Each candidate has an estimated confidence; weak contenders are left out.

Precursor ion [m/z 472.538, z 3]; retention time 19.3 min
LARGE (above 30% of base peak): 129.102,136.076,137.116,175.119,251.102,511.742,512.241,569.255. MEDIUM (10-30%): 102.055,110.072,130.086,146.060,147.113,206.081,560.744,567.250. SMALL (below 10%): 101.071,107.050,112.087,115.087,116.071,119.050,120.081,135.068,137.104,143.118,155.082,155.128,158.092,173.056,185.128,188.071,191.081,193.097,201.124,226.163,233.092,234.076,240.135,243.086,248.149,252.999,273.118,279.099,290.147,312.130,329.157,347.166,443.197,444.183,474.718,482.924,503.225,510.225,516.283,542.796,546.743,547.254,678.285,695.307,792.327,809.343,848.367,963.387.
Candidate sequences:
1. DYN[Deamidated]GRNQGGYDR: 98%
Modifications: deamidation on N3
Theoretical neutral mass: 1414.5862 Da
Protein match: RNA-binding protein 3 (RBM3, P98179)
Location: 134-145
Taxon: Homo sapiens
Measured neutral mass: 1414.592 Da
What each peak is: 136.076: immonium Y, 251.102: a2, 569.255: y10++, 175.119: y1, 512.241: y9++ M+1, 511.742: y9++, 567.250: y5, 560.744: y10-NH3++, 695.307: y6, 158.092: y1-NH3, 273.118: y2-NH3, 329.157: internal N[Deamidated]GR, 510.225: y4, 963.387: b9, 112.087: immonium R-NH3, 678.285: y6-NH3, 279.099: b2, 809.343: y7, 290.147: y2, 101.071: immonium Q, 443.197: internal N[Deamidated]GRN, 792.327: y7-NH3, 474.718: y8-NH3++, 503.225: y9-NH3++, 173.056: internal N[Deamidated]G

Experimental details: The sample was prepared from Homo sapiens. Sample details: material: breast tumour tissue (FFPE) spiked with super-SILAC mix. The protease used was trypsin. The data were collected using HCD fragmentation.